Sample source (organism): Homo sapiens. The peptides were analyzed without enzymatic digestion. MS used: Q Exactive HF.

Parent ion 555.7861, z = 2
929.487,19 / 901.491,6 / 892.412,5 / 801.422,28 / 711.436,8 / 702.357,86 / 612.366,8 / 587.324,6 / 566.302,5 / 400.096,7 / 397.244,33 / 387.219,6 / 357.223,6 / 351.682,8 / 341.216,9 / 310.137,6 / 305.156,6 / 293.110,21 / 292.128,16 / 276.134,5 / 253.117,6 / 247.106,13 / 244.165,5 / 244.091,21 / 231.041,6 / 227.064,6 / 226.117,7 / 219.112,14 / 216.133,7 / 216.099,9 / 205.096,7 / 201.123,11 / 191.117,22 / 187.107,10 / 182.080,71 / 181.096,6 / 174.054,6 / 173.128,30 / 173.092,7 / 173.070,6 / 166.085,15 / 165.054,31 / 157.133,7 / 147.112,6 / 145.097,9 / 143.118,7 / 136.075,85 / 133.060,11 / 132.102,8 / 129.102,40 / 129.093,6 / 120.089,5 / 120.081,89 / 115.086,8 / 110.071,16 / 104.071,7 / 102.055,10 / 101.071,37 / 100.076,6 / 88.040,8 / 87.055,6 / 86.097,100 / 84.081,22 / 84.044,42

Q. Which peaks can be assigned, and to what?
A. 182.080 = y1 +Y, 310.137 = y2 +Q, 201.123 = b2 +SL, 357.223 = b3 +R, 587.324 = b5 +VM, 702.357 = b6 +D, 351.682 = b6++, 801.422 = b7 +V, 929.487 = b8 +Q, 292.128 = y2-H2O, 293.110 = y2-NH3, 173.128 = a2, 901.491 = a8, 387.219 = int(RVM), 84.044 = immonium Q-NH3, 86.097 = immonium L/I, 88.040 = immonium D, 101.071 = immonium Q, 136.075 = immonium Y

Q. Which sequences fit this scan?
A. SLRVMDVQY
Chance of being right: 99%

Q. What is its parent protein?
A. MHC class II transactivator (CIITA, P33076), residues 1073 to 1081.